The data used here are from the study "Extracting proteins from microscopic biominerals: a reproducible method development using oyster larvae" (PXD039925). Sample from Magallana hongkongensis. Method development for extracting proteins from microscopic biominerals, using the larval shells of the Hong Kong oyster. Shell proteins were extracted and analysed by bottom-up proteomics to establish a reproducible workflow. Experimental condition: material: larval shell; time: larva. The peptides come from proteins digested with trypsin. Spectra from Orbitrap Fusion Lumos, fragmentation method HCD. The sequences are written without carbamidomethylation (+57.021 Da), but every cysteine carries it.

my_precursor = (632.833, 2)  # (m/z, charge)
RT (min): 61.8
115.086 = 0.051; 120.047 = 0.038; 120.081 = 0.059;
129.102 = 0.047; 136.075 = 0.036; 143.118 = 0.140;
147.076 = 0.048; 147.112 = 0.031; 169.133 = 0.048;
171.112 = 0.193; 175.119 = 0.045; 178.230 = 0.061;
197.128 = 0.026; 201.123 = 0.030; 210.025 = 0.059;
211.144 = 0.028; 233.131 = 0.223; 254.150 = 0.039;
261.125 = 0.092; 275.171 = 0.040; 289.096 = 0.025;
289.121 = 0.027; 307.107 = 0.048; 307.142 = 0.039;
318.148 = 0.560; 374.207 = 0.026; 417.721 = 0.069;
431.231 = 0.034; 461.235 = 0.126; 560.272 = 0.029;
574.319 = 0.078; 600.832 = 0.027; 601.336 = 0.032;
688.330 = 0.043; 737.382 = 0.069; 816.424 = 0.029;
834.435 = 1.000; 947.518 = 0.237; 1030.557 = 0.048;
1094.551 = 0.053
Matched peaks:
147.11 → y1 +K
275.17 → y3 +GA
461.24 → y5 +GE
574.32 → y6 +L
737.38 → y7 +Y
834.44 → y8 +P
417.72 → y8++
947.52 → y9 +L
1094.55 → y10 +M(+15.99)
171.11 → b2 +GI
318.15 → b3 +M(+15.99)
431.23 → b4 +L
129.10 → y1-H2O
201.12 → y2-NH3
816.42 → y8-H2O
1030.56 → y10-CH4SO
254.15 → b3-CH4SO
143.12 → a2
600.83 → precursor-CH4SO++
211.14 → internal LP
233.13 → internal IM(+15.99)-CO
261.13 → internal IM(+15.99)
374.21 → internal IM(+15.99)L
560.27 → internal PYLGE
136.08 → Y immonium
601.34 → precursor-CH4SO++ M+1
Best candidate: GIM(+15.99)LPYLGEGAK
Estimated confidence: firm, 99%
Formula: C57H93N13O17S | Intensity explained: 84% | Cleavages seen: 8 of 11 | Stretches of unproven order: G1-I2, G8-E9, G10-A11